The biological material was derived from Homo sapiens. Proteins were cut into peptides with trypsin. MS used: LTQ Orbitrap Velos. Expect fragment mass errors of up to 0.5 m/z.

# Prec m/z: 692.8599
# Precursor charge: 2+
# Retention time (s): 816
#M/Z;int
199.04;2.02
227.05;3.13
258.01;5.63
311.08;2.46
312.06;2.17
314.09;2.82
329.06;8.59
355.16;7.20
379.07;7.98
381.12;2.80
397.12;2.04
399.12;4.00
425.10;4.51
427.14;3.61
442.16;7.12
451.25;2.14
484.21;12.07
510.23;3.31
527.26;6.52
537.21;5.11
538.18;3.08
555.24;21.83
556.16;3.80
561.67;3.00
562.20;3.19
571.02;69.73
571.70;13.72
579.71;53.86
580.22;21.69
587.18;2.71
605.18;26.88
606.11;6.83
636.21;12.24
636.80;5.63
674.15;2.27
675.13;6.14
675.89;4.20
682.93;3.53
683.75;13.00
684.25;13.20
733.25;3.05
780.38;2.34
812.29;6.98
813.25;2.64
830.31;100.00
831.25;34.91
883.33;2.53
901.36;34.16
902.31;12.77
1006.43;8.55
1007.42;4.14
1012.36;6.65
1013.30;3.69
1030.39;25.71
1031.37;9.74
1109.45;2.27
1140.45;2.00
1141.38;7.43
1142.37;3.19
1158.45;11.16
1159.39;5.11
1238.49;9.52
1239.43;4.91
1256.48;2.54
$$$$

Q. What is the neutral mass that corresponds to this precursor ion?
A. With 1.00728 as the proton mass, (m/z − 1.00728) × 2 = 1383.705 Da.

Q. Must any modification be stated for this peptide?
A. No reportable modification.

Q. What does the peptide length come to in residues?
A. Number of residues: 12.

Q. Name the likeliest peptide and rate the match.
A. LIQEAPKPECEK [secure]

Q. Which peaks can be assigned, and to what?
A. a2 at 199.04 | b2 at 227.05 | y2-H2O at 258.01 | b3 at 355.16 | y3 at 379.07 | y8++ at 451.25 | b4 at 484.21 | a5 at 527.26 | b5-H2O at 537.21 | b5 at 555.24 | b5 M+1 at 556.16 | y10++ at 579.71 | y5-H2O at 587.18 | y5 at 605.18 | y5 M+1 at 606.11 | y11++ at 636.21 | precursor-H2O++ at 683.75 | y6 at 733.25 | b7 at 780.38 | y7-H2O at 812.29 | y7 at 830.31 | y7 M+1 at 831.25 | y8-H2O at 883.33 | y8 at 901.36 | y8 M+1 at 902.31 | b9 at 1006.43 | b9 M+1 at 1007.42 | y9-H2O at 1012.36 | y9 at 1030.39 | y9 M+1 at 1031.37 | b10 at 1109.45 | y10-H2O at 1140.45 | y10-NH3 at 1141.38 | y10-NH3 M+1 at 1142.37 | y10 at 1158.45 | y10 M+1 at 1159.39 | b11 at 1238.49 | b11 M+1 at 1239.43